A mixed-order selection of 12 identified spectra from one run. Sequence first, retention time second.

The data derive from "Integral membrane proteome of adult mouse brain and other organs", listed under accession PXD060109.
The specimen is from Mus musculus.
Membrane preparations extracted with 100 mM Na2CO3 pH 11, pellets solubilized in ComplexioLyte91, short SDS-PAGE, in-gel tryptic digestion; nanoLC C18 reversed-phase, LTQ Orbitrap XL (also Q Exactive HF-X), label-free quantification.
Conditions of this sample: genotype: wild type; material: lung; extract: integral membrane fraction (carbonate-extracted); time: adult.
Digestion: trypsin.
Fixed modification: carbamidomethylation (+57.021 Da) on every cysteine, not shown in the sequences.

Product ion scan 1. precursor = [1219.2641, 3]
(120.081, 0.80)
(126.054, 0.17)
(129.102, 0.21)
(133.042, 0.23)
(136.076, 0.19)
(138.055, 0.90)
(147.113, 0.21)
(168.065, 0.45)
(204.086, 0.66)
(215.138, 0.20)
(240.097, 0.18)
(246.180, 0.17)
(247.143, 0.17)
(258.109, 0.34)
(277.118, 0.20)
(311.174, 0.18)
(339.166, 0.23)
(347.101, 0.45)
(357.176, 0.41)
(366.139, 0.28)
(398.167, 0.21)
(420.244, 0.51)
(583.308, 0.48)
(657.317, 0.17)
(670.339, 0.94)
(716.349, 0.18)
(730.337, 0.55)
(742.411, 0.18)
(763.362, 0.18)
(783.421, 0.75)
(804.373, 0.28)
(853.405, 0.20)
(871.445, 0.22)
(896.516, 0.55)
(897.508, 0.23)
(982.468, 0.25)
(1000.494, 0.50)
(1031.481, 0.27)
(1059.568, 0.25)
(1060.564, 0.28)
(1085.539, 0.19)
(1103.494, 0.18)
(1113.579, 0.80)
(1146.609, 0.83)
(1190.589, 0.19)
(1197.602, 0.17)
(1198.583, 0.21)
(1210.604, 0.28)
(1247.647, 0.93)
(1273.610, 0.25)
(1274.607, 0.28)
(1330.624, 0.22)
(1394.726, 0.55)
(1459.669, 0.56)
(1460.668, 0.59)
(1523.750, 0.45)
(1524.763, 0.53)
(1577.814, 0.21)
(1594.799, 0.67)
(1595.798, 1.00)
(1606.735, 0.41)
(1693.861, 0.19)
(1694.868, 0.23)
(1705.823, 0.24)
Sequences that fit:
1. LETLREEELCGEFVEQVAEFTSYILSYSSVK	very high
Peak identities: F immonium at 120.081 | y1-H2O at 129.102 | C(cam) immonium at 133.042 | Y immonium at 136.076 | y1 at 147.113 | a2 at 215.138 | int EQ-H2O at 240.097 | y2 at 246.180 | int FV at 247.143 | int EQ at 258.109 | int EF at 277.118 | int VEQ-H2O at 339.166 | int CGE at 347.101 | int VEQ at 357.176 | y4 at 420.244 | y5 at 583.308 | y6 at 670.339 | b12^2 at 730.337 | b6 at 742.411 | y7 at 783.421 | b14^2 at 853.405 | b7 at 871.445 | y8 at 896.516 | b8-H2O at 982.468 | b8 at 1000.494 | b17^2 at 1031.481 | y9 at 1059.568 | y9 isotope at 1060.564 | b9 at 1113.579 | y10 at 1146.609 | y11 at 1247.647 | b10 at 1273.610 | b10 isotope at 1274.607 | b11 at 1330.624 | y12 at 1394.726 | b12 at 1459.669 | b12 isotope at 1460.668 | y13 at 1523.750 | y13 isotope at 1524.763 | y14 at 1594.799 | y14 isotope at 1595.798 | b13 at 1606.735 | y15 at 1693.861 | y15 isotope at 1694.868 | b14 at 1705.823
Eluted at 150.1 min

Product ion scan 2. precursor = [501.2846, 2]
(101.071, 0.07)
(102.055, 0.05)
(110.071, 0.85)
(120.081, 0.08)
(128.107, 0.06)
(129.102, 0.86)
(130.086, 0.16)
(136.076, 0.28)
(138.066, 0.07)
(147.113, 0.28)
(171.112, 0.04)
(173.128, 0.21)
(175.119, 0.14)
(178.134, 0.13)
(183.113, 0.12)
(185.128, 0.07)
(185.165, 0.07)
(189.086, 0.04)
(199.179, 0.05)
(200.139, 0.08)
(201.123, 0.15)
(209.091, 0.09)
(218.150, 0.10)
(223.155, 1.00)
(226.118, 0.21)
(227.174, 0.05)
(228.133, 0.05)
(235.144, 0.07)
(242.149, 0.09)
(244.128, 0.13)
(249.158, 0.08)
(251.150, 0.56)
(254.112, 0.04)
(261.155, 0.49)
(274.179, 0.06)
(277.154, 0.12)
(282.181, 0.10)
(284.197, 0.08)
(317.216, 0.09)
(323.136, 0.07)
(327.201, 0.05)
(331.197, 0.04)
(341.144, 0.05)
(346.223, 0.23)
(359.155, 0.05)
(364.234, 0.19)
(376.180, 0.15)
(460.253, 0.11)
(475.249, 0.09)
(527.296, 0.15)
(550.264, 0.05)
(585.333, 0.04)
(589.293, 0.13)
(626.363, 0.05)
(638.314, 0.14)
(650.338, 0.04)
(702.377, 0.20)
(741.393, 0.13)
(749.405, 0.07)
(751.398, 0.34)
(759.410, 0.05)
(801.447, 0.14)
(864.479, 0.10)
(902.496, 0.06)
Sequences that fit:
1. VTVLEAQNK	very high
Peak identities: Q immonium at 101.071 | E immonium at 102.055 | y1-H2O at 129.102 | y1-NH3 at 130.086 | y1 at 147.113 | a2 at 173.128 | b2-H2O at 183.113 | b2 at 201.123 | y2-NH3 at 244.128 | y2 at 261.155 | b3-H2O at 282.181 | y4 at 460.253 | y5 at 589.293 | y6 at 702.377 | y7 at 801.447 | y8 at 902.496
Likely co-fragmented peptide: HIIYVDNK, 2+, precursor 501.27. Ions: b2 at 251.150 | b3 at 364.234 | y3 at 376.180 | y4 at 475.249 | b4 at 527.296 | b5 at 626.363 | y5 at 638.314 | b6 at 741.393 | y6 at 751.398 | y7 at 864.479
Eluted at 42.0 min

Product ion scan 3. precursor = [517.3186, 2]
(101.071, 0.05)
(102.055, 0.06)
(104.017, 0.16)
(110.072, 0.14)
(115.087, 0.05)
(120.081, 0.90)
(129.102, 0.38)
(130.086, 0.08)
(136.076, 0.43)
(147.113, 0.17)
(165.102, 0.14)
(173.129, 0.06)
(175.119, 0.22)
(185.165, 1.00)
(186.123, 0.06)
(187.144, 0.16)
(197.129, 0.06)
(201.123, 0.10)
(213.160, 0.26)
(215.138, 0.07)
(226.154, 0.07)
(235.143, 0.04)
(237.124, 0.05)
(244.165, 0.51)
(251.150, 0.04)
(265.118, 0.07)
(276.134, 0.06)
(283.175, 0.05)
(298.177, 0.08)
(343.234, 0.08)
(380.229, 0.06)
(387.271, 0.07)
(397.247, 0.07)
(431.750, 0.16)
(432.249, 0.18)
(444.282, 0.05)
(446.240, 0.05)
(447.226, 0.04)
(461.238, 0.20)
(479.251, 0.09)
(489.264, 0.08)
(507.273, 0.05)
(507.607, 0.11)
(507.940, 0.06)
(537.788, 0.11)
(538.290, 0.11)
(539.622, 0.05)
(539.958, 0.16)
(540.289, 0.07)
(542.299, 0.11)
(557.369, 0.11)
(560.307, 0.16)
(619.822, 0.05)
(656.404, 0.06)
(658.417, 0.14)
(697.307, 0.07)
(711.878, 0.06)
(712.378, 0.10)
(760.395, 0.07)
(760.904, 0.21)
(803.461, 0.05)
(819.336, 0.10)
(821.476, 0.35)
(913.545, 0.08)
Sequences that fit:
1. LVYTLTVPK	very high
Peak identities: y1-H2O at 129.102 | y1-NH3 at 130.086 | Y immonium at 136.076 | y1 at 147.113 | a2 at 185.165 | b2 at 213.160 | y2-H2O at 226.154 | y2 at 244.165 | int TVP at 298.177 | y3 at 343.234 | y4 at 444.282 | int YTLT at 479.251 | y5 at 557.369 | y6 at 658.417 | y7-H2O at 803.461 | y7 at 821.476
Eluted at 86.8 min

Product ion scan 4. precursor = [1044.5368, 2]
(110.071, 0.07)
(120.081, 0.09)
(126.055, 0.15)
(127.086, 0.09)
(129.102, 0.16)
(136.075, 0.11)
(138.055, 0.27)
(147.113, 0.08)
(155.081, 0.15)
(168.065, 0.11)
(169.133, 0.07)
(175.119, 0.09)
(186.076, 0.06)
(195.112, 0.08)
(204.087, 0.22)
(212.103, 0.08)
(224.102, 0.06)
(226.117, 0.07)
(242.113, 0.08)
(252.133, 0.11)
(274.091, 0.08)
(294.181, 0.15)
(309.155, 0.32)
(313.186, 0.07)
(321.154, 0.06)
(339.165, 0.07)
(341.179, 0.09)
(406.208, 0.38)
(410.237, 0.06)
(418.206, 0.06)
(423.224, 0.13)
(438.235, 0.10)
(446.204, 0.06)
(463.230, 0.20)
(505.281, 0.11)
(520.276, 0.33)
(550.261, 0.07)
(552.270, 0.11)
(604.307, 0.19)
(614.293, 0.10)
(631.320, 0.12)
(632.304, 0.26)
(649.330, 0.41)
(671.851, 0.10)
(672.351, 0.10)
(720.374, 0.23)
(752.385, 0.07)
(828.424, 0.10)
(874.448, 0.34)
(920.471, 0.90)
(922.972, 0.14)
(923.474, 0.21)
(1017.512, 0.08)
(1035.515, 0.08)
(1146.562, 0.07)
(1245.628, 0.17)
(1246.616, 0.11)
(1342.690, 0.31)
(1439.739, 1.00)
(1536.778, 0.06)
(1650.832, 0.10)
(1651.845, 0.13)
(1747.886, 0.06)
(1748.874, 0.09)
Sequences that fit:
1. VSGPPPNPPPIDPASLEEFK	very high
Peak identities: F immonium at 120.081 | int GP-CO at 127.086 | y1-H2O at 129.102 | y1 at 147.113 | int GP at 155.081 | int PP at 195.112 | int PN at 212.103 | int SGP-H2O at 224.102 | b3-H2O at 226.117 | int SGP at 242.113 | int GPP at 252.133 | y2 at 294.181 | int PPN at 309.155 | a4 at 313.186 | int SGPP at 339.165 | b4 at 341.179 | int PPPN at 406.208 | a5 at 410.237 | y3 at 423.224 | b5 at 438.235 | int PPPID at 520.276 | y4 at 552.270 | b7-H2O at 631.320 | b7-NH3 at 632.304 | b7 at 649.330 | y12^2 at 671.851 | y12^2 isotope at 672.351 | y13^2 at 720.374 | y6 at 752.385 | y16^2 at 874.448 | y8 at 920.471 | y17^2 at 922.972 | b10-NH3 at 923.474 | y11 at 1245.628 | y12 at 1342.690 | y13 at 1439.739 | y15 at 1650.832 | y15 isotope at 1651.845 | y16 at 1747.886
Eluted at 109.9 min

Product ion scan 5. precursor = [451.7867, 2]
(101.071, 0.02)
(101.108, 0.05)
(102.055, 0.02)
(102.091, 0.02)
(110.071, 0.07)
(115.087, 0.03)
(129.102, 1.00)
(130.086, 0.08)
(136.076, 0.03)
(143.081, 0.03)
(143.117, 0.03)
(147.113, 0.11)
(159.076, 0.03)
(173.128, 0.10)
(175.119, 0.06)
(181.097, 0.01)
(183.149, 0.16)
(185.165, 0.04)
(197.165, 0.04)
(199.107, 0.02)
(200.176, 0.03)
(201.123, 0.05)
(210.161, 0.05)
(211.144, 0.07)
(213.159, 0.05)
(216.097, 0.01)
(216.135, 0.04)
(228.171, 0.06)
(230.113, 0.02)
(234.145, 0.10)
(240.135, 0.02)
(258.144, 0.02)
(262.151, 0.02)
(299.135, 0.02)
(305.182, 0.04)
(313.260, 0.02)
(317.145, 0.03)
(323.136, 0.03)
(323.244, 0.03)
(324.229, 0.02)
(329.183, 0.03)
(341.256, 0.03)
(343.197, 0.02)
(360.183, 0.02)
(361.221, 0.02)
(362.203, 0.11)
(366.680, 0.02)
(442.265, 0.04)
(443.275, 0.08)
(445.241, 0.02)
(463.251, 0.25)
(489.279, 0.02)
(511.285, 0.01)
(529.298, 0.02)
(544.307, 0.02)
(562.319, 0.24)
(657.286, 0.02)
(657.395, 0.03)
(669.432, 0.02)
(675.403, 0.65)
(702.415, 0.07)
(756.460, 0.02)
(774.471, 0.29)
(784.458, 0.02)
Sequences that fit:
1. KVIVTGASK	very high
Peak identities: a1 at 101.108 | y1-H2O at 129.102 | y1-NH3 at 130.086 | y1 at 147.113 | int TG at 159.076 | int VT-CO at 173.128 | int VI-CO at 185.165 | a2 at 200.176 | int VT at 201.123 | b2-H2O at 210.161 | b2-NH3 at 211.144 | int VI at 213.159 | int GAS at 216.097 | y2-H2O at 216.135 | b2 at 228.171 | int TGA at 230.113 | y2 at 234.145 | int VTG-H2O at 240.135 | int VTG at 258.144 | y3 at 305.182 | a3 at 313.260 | int TGAS at 317.145 | b3-H2O at 323.244 | b3-NH3 at 324.229 | int VTGA at 329.183 | b3 at 341.256 | y4 at 362.203 | prec-NH3^2 at 443.275 | y5-H2O at 445.241 | y5 at 463.251 | y6-H2O at 544.307 | y6 at 562.319 | y7-H2O at 657.395 | b7 at 669.432 | y7 at 675.403 | b8 at 756.460 | y8 at 774.471
Eluted at 20.9 min

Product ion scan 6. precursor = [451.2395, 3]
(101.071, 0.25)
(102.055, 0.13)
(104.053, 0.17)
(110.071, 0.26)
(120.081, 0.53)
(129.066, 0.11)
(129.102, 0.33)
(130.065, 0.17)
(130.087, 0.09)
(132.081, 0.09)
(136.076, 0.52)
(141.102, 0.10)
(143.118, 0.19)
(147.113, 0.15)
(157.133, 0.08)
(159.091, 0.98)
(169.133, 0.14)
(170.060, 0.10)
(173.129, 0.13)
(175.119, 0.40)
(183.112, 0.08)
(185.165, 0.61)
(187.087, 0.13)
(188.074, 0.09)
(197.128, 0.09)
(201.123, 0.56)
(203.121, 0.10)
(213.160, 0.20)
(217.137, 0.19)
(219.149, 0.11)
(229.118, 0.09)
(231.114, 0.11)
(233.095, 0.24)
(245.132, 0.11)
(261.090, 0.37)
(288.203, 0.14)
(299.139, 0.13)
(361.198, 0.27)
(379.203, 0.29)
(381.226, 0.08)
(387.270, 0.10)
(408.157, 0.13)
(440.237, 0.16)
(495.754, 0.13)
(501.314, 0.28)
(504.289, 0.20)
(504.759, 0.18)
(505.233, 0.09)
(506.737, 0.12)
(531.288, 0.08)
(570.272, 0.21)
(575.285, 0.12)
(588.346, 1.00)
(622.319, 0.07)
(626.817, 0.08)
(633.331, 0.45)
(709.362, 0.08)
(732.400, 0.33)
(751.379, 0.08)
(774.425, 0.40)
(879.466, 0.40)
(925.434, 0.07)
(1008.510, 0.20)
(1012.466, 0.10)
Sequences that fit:
1. VLMEFVENSRK	very high
Peak identities: E immonium at 102.055 | M immonium at 104.053 | F immonium at 120.081 | y1-H2O at 129.102 | y1-NH3 at 130.087 | y1 at 147.113 | a2 at 185.165 | b2 at 213.160 | int MEF at 408.157 | y7^2 at 440.237 | y8-H2O^2 at 495.754 | y4 at 504.289 | y8^2 at 504.759 | y10^2 at 626.817 | y5 at 633.331 | y6 at 732.400 | y7 at 879.466 | y8 at 1008.510
Likely co-fragmented peptide: GAWSNVLR, 2+, precursor 451.75. Ions: b2 at 129.066 | y1 at 175.119 | y2 at 288.203 | y3 at 387.270 | y4 at 501.314 | y5 at 588.346 | y6 at 774.425
Eluted at 77.3 min

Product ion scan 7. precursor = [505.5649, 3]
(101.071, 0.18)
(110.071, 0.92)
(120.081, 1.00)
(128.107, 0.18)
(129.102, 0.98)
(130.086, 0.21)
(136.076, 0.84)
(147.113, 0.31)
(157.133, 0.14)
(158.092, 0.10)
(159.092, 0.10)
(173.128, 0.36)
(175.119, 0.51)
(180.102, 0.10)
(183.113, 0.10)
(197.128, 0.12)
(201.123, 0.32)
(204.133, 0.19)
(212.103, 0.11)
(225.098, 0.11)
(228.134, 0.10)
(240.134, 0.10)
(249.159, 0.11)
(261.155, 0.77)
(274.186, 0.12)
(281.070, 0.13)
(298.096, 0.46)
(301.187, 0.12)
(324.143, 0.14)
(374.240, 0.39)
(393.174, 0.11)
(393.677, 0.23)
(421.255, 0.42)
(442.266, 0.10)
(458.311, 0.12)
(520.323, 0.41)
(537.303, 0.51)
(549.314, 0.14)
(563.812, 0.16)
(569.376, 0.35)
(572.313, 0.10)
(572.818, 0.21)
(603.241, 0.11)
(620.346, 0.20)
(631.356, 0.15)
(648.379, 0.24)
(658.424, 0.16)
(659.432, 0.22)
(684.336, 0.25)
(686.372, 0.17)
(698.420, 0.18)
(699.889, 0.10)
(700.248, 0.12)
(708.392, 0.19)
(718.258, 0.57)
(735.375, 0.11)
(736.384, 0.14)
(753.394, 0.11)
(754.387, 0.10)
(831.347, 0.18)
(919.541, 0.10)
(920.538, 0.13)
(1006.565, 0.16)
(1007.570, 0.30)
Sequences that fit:
1. CHTGFDLM(ox)YIGGK	very high
Peak identities: H immonium at 110.071 | F immonium at 120.081 | y1-H2O at 129.102 | y1-NH3 at 130.086 | Y immonium at 136.076 | y1 at 147.113 | y2 at 204.133 | int IGG at 228.134 | y3 at 261.155 | b2 at 298.096 | y4 at 374.240 | y5 at 537.303 | b5 at 603.241 | y6 at 684.336 | b6-H2O at 700.248 | b6 at 718.258 | b7 at 831.347
Eluted at 84.8 min

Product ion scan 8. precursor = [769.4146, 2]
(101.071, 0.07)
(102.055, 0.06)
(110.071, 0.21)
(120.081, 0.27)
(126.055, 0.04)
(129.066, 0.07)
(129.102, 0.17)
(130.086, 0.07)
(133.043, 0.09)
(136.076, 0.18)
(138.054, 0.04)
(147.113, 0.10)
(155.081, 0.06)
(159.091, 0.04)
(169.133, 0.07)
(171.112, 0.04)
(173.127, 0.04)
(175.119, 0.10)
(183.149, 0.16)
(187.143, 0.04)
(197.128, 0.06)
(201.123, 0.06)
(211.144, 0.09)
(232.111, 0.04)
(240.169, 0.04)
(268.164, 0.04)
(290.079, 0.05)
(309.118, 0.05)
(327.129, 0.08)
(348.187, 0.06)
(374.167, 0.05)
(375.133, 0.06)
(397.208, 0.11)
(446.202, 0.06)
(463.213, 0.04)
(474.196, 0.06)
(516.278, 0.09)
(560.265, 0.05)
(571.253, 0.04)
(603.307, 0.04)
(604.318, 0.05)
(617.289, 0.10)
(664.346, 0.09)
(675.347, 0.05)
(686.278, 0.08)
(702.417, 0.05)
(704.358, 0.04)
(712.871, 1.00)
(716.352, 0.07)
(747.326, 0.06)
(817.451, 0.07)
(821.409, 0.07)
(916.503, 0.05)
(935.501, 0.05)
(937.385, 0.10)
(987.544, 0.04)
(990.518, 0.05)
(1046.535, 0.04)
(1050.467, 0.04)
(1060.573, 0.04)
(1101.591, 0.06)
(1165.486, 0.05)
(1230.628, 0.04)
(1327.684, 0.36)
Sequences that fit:
1. IPPENAVDEILTAR	very high
Peak identities: E immonium at 102.055 | y1 at 175.119 | a2 at 183.149 | b2 at 211.144 | y12^2 at 664.346 | y6 at 702.417 | b7-NH3 at 704.358 | y13^2 at 712.871 | y7 at 817.451 | y8 at 916.503 | y9 at 987.544 | y10 at 1101.591 | y11 at 1230.628 | y12 at 1327.684
Eluted at 114.4 min

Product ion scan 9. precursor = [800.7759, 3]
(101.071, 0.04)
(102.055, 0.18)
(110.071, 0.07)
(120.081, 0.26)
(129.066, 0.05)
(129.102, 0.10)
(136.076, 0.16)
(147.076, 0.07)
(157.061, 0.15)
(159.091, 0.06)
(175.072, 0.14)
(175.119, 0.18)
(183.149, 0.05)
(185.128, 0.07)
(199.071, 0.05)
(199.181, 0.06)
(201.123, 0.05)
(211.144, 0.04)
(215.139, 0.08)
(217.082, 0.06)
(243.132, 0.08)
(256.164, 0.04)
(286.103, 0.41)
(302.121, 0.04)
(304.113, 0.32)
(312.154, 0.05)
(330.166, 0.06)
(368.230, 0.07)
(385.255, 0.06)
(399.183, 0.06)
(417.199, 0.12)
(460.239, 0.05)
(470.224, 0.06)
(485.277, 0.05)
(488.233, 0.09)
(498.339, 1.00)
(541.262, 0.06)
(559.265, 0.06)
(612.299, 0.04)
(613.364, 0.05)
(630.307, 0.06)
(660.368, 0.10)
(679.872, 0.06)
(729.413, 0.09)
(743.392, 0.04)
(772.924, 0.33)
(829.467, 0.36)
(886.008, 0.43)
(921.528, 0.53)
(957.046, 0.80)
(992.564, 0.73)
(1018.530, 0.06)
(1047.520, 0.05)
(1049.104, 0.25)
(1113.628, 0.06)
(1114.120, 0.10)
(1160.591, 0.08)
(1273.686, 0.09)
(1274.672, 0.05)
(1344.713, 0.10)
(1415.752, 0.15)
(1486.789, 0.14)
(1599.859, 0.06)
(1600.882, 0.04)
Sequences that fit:
1. SSELAAALLSVFLERAEDLPLR	very high
Peak identities: E immonium at 102.055 | F immonium at 120.081 | a2 at 147.076 | b2-H2O at 157.061 | b2 at 175.072 | y1 at 175.119 | int LP-CO at 183.149 | int LA at 185.128 | int SE-H2O at 199.071 | int LS at 201.123 | int LP at 211.144 | int EL-CO at 215.139 | int SE at 217.082 | int EL at 243.132 | int LAA at 256.164 | b3-H2O at 286.103 | b3 at 304.113 | int SEL-H2O at 312.154 | int SEL at 330.166 | y3-NH3 at 368.230 | y3 at 385.255 | b4-H2O at 399.183 | b4 at 417.199 | a5 at 460.239 | b5-H2O at 470.224 | y8^2 at 485.277 | b5 at 488.233 | y4 at 498.339 | b6-H2O at 541.262 | b6 at 559.265 | b7-H2O at 612.299 | y5 at 613.364 | b7 at 630.307 | y11^2 at 679.872 | y12^2 at 729.413 | b8 at 743.392 | y13^2 at 772.924 | y14^2 at 829.467 | y15^2 at 886.008 | y16^2 at 921.528 | y17^2 at 957.046 | y18^2 at 992.564 | y19^2 at 1049.104 | y20^2 at 1113.628 | y20^2 isotope at 1114.120
Eluted at 144.9 min

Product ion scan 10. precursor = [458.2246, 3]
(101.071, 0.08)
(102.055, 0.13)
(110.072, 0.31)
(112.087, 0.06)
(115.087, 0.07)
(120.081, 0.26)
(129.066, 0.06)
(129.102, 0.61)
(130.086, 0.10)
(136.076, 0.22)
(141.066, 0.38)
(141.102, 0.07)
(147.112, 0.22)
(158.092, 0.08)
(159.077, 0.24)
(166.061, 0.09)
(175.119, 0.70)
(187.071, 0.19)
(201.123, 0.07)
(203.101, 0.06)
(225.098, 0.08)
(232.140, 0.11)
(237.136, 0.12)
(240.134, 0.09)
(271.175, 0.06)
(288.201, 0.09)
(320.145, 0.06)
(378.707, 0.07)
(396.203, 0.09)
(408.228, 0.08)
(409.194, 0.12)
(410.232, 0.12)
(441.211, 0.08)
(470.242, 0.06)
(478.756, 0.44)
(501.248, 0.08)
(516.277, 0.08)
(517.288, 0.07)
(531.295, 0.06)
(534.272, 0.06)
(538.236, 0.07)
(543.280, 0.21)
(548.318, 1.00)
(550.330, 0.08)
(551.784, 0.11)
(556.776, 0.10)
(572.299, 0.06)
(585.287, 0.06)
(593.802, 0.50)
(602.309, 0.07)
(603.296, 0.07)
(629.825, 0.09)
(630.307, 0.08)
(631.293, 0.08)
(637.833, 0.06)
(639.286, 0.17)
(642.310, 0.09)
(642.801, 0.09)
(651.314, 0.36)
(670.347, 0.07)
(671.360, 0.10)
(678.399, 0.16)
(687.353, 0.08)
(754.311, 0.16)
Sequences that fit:
1. ADTEHRDPYLR	very high
Peak identities: E immonium at 102.055 | H immonium at 110.072 | R-NH3 immonium at 112.087 | Y immonium at 136.076 | y1-NH3 at 158.092 | a2 at 159.077 | y1 at 175.119 | b2 at 187.071 | y2-NH3 at 271.175 | y2 at 288.201 | y9^3 at 396.203 | int HRD at 409.194 | y6^2 at 410.232 | y7-NH3^2 at 470.242 | y7^2 at 478.756 | y4-NH3 at 531.295 | y8-H2O^2 at 534.272 | int EHRD at 538.236 | y8^2 at 543.280 | y4 at 548.318 | y9-NH3^2 at 585.287 | y9^2 at 593.802 | y10-H2O^2 at 642.310 | y10-NH3^2 at 642.801 | y10^2 at 651.314
Eluted at 33.8 min

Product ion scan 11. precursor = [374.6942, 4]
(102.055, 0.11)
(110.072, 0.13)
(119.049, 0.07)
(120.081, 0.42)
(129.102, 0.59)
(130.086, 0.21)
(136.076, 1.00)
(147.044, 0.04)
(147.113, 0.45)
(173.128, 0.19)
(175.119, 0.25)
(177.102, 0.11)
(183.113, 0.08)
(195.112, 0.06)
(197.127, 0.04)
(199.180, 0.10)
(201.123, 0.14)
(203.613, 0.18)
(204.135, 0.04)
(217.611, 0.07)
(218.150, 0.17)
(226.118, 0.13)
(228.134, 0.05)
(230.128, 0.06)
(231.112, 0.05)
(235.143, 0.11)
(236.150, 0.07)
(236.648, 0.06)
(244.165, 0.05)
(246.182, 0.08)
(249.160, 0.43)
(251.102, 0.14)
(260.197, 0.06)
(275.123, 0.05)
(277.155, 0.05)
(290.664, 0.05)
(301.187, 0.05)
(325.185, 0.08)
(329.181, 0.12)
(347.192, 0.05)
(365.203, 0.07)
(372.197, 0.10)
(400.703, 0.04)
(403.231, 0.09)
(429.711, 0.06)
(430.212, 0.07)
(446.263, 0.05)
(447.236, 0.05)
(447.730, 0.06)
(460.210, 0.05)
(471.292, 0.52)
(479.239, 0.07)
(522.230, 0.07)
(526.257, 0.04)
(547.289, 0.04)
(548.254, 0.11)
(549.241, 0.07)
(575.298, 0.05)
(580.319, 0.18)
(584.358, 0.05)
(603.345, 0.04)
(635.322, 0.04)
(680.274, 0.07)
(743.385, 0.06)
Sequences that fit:
1. (pyro)-QKGHDMKIEVEAK	very high
Peak identities: E immonium at 102.055 | H immonium at 110.072 | y1-H2O at 129.102 | y1-NH3 at 130.086 | y1 at 147.113 | y2-NH3 at 201.123 | b4^2 at 217.611 | y2 at 218.150 | b5^2 at 275.123 | y3-H2O at 329.181 | y3 at 347.192 | y4 at 446.263 | b5 at 549.241 | y5 at 575.298 | b6 at 680.274
Eluted at 44.2 min

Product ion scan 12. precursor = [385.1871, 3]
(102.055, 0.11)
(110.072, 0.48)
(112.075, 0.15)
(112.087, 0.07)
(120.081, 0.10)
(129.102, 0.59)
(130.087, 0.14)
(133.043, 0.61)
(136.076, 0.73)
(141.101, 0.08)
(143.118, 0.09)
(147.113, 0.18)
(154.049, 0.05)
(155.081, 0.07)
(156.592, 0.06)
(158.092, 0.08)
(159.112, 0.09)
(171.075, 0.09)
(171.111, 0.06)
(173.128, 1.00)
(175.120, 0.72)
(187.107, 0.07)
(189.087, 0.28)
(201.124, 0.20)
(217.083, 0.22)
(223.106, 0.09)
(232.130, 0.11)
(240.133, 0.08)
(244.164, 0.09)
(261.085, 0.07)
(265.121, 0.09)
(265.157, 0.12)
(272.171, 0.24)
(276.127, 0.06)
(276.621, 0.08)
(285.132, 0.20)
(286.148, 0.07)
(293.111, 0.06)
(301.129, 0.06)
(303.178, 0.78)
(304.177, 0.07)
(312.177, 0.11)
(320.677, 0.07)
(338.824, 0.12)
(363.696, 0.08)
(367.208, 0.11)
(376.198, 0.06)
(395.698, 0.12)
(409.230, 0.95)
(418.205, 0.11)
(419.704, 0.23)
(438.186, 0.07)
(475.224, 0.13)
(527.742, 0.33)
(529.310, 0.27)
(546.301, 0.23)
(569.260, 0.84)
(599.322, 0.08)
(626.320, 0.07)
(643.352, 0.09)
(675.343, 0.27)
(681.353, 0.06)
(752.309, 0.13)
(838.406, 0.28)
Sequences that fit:
1. VSEYEKDQR	very high
Peak identities: E immonium at 102.055 | R-NH3 immonium at 112.087 | Y immonium at 136.076 | y1-NH3 at 158.092 | a2 at 159.112 | y1 at 175.120 | b2 at 187.107 | y2-NH3 at 286.148 | y2 at 303.178 | y3 at 418.205 | y6^2 at 419.704 | y7-H2O^2 at 475.224 | y8^2 at 527.742 | y4 at 546.301 | y5 at 675.343 | y6 at 838.406
Eluted at 19.6 min